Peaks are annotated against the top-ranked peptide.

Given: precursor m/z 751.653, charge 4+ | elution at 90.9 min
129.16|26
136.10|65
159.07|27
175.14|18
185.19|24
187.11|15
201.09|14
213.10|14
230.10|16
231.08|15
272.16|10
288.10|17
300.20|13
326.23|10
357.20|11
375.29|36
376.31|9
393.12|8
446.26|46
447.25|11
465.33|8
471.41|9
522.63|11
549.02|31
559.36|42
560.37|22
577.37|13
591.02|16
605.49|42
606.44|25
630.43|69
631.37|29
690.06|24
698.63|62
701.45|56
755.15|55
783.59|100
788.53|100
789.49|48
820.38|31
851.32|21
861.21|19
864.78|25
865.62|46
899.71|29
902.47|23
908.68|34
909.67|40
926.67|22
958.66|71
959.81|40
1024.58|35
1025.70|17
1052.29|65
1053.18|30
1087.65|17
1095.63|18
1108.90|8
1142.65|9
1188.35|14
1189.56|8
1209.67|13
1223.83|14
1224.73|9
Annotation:
175.14	y1+ +R
288.10	y2+ +L
375.29	y3+ +S
446.26	y4+ +A
559.36	y5+ +L
630.43	y6+ +A
701.45	y7+ +A
788.53	y8+ +S
958.66	y10+ +GL
1087.65	y11+ +E
230.10	b2+ +KT
549.02	b11++
1209.67	b12+ +L
605.49	b12++
698.63	b13++ +W
755.15	b14++ +I
783.59	b15++ +G
908.68	b17++ +YS
1052.29	b20++ +TEG
1108.90	b21++ +L
213.10	b2-NH3+
899.71	b17-H2O++
136.10	immonium Y
159.07	immonium W
376.31	y3+ 13C
447.25	y4+ 13C
631.37	y6+ 13C
789.49	y8+ 13C
959.81	y10+ 13C
Peptide: KTGVSSSHLQALWIGYSTEGLSAALASLR, probability 0.99
Mods: none | Chemical formula: C133H215N37O42 | Explained intensity: 64% | Protein's organism: Mus musculus | Measured neutral mass: 3002.583 Da | Order not shown by the fragments: K1-T2, G3-A11, Y16-S17

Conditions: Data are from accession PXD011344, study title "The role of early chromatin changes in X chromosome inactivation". The sample was obtained from Mus musculus. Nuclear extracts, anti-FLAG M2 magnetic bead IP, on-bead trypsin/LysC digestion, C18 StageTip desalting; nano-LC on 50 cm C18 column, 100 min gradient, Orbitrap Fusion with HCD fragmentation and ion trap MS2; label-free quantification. Digestion was done with trypsin. Fragmentation was carried out by HCD, with Orbitrap Fusion as the instrument. Expect fragment mass errors of up to 0.5 m/z.